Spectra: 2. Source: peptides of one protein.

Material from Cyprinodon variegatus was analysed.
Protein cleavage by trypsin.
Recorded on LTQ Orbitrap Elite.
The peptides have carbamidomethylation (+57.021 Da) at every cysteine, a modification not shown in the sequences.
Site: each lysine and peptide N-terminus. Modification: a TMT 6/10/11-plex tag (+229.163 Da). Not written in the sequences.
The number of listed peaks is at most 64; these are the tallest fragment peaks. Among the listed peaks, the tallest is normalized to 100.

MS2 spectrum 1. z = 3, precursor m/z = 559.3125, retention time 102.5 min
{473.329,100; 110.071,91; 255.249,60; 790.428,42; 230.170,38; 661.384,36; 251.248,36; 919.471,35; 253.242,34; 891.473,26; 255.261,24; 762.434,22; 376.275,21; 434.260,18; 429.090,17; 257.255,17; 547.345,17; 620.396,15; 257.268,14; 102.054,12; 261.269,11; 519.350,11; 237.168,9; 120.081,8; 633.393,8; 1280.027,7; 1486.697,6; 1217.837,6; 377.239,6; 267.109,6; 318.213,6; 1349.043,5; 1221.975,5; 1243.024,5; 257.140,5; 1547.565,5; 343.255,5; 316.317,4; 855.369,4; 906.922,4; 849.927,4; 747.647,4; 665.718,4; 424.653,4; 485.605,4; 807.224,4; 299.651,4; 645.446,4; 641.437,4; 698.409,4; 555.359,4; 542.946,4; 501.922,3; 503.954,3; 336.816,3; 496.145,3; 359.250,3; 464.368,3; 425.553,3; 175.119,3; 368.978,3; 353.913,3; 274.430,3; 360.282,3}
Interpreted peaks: 376.275: y1 +K, 473.329: y2 +P, 237.168: y2++, 620.396: y3 +F, 377.239: b1 +F, 434.260: b2 +G, 547.345: b3 +L, 661.384: b4 +N, 790.428: b5 +E, 919.471: b6 +E, 359.250: y1-NH3, 519.350: a3, 633.393: a4, 762.434: a5, 891.473: a6, 267.109: int. EH, 102.054: imm. E, 110.071: imm. H, 120.081: imm. F, 230.170: tag ion
Suggested sequence: FGLNEEHFPK [0.99]

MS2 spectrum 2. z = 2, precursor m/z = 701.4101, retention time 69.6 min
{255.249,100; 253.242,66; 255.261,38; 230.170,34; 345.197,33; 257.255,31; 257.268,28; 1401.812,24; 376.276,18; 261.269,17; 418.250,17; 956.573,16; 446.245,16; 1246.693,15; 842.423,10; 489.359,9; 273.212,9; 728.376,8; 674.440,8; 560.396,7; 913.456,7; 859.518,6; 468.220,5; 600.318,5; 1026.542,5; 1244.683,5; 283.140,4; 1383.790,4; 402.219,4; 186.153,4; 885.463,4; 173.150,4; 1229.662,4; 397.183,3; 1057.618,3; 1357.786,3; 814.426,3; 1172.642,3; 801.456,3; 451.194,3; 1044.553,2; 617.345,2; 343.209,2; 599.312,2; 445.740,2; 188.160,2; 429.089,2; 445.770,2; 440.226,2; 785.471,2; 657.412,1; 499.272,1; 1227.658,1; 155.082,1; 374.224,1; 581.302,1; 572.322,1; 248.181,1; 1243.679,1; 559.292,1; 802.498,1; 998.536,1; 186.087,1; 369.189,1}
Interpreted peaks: 376.276: y1 +K, 489.359: y2 +L, 560.396: y3 +A, 674.440: y4 +N, 802.498: y5 +Q, 859.518: y6 +G, 956.573: y7 +P, 1057.618: y8 +T, 345.197: b1 +D, 446.245: b2 +T, 600.318: b4 +PG, 728.376: b5 +Q, 842.423: b6 +N, 913.456: b7 +A, 1026.542: b8 +L, 657.412: y4-NH3, 785.471: y5-NH3, 418.250: a2, 572.322: a4, 814.426: a6, 885.463: a7, 1401.812: prec, 283.140: int. PGQ, 397.183: int. PGQN, 468.220: int. PGQNA, 581.302: int. PGQNAL, 230.170: tag ion
Suggested sequence: DTPGQNALK [0.99]

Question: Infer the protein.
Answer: Glutathione S-transferase rho (A0A3Q2E7J5).

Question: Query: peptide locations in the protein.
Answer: FGLNEEHFPK (225-234), DTPGQNALK (258-266).

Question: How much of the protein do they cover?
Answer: Of the 268 residues in the protein, the peptides cover 19, or 7%.